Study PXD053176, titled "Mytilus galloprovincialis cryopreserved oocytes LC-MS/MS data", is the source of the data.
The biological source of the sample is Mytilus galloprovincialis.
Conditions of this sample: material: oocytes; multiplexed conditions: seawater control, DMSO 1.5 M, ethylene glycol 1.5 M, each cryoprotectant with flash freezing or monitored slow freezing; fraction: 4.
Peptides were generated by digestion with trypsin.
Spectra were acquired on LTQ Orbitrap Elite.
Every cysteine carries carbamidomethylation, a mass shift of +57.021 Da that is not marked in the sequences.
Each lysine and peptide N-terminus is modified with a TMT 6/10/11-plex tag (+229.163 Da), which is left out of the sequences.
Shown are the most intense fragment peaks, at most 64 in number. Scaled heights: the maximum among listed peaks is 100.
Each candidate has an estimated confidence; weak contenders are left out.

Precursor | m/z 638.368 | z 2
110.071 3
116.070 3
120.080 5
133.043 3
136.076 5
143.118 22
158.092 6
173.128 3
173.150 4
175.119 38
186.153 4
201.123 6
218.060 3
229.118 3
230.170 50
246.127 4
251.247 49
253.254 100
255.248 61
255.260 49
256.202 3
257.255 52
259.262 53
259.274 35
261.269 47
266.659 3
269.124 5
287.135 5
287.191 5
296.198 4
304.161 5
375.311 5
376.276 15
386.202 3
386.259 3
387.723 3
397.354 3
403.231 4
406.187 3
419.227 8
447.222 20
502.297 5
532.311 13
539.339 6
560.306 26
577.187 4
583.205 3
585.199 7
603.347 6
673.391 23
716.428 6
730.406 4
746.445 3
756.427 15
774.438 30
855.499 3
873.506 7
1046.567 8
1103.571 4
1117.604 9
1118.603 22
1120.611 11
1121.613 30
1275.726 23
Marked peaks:
m/z 230.170: whole tag
m/z 175.119: y1
m/z 774.438: b5
m/z 560.306: b3
m/z 1275.726: precursor
m/z 673.391: b4
m/z 447.222: b2
m/z 756.427: b5-H2O
m/z 532.311: a3
m/z 419.227: a2
m/z 873.506: b6
m/z 158.092: y1-NH3
m/z 603.347: y5
m/z 716.428: y6
m/z 287.191: b1
m/z 287.135: y2-NH3
m/z 304.161: y2
m/z 502.297: y4
m/z 403.231: y3
m/z 855.499: b6-H2O
m/z 386.202: y3-NH3
m/z 746.445: a5
m/z 133.043: imm. C(cam)
Top candidate: GCILTVVER [very high]
Molecular formula: C52[13C]4H99N14[15N]O16S | Monoisotopic mass: 1274.7219 Da | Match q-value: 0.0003 | Protein: Eukaryotic translation initiation factor 3 subunit C (MGAL_10B020145, A0A8B6D4L3) | Location: 415-423 | Protein's organism: Mytilus galloprovincialis | Residues the ladder does not order: none